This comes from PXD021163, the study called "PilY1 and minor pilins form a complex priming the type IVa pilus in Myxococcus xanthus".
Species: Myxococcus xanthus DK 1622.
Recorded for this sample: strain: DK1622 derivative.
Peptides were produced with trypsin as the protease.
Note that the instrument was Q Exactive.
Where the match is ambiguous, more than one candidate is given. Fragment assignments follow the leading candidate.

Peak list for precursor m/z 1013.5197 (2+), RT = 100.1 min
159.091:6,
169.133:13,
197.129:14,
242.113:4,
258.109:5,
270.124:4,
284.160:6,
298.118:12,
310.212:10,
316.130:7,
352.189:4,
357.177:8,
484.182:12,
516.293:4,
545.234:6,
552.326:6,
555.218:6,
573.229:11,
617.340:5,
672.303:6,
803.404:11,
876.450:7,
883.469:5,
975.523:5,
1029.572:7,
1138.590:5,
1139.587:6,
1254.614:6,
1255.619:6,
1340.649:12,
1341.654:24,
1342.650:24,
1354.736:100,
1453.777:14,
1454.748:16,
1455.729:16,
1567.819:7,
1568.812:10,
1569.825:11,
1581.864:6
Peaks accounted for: 516.29 y4, 617.34 y5, 803.40 y7, 1029.57 y9, 1354.74 y12, 1581.86 y15, 316.13 b2, 573.23 b5, 672.30 b6, 298.12 b2-H2O, 484.18 b4-H2O, 555.22 b5-H2O, 545.23 a5, 169.13 VP-CO internal, 197.13 VP internal, 258.11 EGA internal, 357.18 EGAV internal, 159.09 immonium W
Peptide: EWEGAVPVELIGETPFPR
P(correct): 90%
Calculated mass: 2025.0207 Da
Precursor mass error: +2.0 ppm
Bonds covered: 8 of 17
From protein: maltose alpha-D-glucosyltransferase (treS, Q1D652)
Residues: 504-521
Organism: Myxococcus xanthus
Measured neutral mass: 2025.025 Da
Residues whose order the peaks leave open: E1-W2, G4-A5, P7-E9, G12-E13, P15-R18